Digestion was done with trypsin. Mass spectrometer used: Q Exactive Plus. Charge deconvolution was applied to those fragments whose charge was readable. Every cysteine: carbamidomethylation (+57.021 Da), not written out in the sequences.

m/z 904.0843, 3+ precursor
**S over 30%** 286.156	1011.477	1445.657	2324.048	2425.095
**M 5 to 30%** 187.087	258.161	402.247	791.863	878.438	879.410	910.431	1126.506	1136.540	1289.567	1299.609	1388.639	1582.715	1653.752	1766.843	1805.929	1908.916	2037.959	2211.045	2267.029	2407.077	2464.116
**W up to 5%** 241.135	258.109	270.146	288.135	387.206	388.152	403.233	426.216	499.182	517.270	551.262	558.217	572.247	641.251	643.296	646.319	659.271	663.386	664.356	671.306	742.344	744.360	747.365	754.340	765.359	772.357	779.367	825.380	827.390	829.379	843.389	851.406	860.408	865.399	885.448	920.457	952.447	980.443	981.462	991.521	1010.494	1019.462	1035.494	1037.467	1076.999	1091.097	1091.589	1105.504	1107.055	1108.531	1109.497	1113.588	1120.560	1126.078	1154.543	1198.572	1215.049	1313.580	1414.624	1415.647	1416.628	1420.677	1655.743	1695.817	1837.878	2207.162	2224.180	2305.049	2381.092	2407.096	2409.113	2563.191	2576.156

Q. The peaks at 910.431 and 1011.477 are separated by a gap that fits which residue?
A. The gap equals 101.046 and corresponds to threonine (T), which has a residue mass of 101.048.

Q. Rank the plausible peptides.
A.
1) VWTGGGDEAALAHGVYN[Deamidated]TYTEDNLR (prob. 0.99)

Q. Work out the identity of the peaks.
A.
a2	258.161
b2	286.156
int. WT	288.135
b3	387.206
y3	402.247
b4-H2O	426.216
y4	517.270
y5	646.319
y6	747.365
y13 2+	791.863
y7	910.431
y8	1011.477
y19 2+	1076.999
y20 2+	1105.504
y9	1126.506
y10	1289.567
y11	1388.639
y12	1445.657
y13	1582.715
y14	1653.752
y15	1766.843
y16	1837.878
y17	1908.916
y18	2037.959
y21	2267.029
y22	2324.048
y23-H2O	2407.077
y23	2425.095

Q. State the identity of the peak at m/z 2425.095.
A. Ion: y23. m/z: 2425.095. Corresponds to the last 23 residues (TGGGDEAALAHGVYNTYTEDNLR), charge 1+.

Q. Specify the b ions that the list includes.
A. b2 and b3.